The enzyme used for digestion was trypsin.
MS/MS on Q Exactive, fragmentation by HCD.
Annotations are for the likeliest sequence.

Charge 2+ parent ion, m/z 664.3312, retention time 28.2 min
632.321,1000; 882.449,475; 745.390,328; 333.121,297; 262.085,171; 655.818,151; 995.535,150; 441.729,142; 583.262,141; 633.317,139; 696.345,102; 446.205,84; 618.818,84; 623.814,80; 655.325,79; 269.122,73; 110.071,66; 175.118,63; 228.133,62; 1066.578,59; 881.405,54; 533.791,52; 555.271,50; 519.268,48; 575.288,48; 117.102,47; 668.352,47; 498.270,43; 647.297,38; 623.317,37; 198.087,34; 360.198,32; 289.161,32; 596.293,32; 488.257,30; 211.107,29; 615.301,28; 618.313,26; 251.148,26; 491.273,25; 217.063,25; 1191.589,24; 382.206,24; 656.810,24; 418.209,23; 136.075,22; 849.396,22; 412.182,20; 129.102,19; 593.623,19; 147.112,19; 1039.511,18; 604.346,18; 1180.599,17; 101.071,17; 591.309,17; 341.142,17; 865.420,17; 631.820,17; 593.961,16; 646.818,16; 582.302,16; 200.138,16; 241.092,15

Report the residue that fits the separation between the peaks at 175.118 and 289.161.
The spacing comes out at 114.043. That corresponds to asparagine (N), residue mass 114.043.

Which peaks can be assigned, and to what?
y1 +R 175.118
y2 +N 289.161
y3 +A 360.198
y4 +Q 488.257
y5 +S 575.288
y7 +LG 745.390
y8 +H 882.449
y8^2 441.729
y9 +L 995.535
y9^2 498.270
y10 +A 1066.578
y10^2 533.791
b2 +M(+15.99)N 262.085
b3 +A 333.121
b4 +L 446.205
b5 +H 583.262
b6 +L 696.345
y8-NH3 865.420
y11-NH3^2 582.302
b2-CH4SO 198.087
b3-CH4SO 269.122
b4-CH4SO 382.206
b5-CH4SO 519.268
a4 418.209
a5 555.271
a6 668.352
p-H2O^2 655.325
p-NH3^2 655.818
int(LH) 251.148
imm. Q 101.071
imm. H 110.071

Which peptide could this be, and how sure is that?
M(+15.99)NALHLGSQANR 99%